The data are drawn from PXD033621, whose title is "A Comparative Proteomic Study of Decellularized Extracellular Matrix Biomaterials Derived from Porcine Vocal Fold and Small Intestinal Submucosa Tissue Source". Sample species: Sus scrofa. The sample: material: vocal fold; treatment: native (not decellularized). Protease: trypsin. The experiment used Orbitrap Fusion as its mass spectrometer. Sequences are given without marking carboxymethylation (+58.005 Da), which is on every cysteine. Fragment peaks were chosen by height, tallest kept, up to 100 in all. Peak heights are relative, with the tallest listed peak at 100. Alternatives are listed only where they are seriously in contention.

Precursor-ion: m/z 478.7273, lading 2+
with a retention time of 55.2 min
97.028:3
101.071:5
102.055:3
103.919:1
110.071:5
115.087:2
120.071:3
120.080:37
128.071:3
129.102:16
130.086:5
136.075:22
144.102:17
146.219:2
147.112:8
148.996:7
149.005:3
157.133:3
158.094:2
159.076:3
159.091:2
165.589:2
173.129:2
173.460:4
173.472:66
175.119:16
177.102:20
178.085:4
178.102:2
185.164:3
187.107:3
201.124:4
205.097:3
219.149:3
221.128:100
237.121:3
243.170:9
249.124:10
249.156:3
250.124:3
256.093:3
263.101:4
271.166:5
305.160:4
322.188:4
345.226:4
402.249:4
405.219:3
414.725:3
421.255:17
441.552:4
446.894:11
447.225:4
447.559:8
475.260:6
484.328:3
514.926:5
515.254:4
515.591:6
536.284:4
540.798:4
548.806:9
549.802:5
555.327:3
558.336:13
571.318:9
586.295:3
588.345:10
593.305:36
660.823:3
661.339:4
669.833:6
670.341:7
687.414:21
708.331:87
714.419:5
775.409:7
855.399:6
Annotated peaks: 175.119 [y_1 +R]; 322.188 [y_2 +F]; 421.255 [y_3 +V]; 536.284 [y_4 +D]; 593.305 [y_5 +G]; 708.331 [y_6 +D]; 855.399 [y_7 +F]; 249.124 [b_2 +TF]; 158.094 [y_1-NH3]; 305.160 [y_2-NH3]; 221.128 [a_2]; 263.101 [FD internal]; 120.080 [immonium F]
Plausible peptides:
1. TFDGDVFR (99%)
PTMs: none; Bond coverage: 7 of 7; Precursor neutral mass: 955.440 Da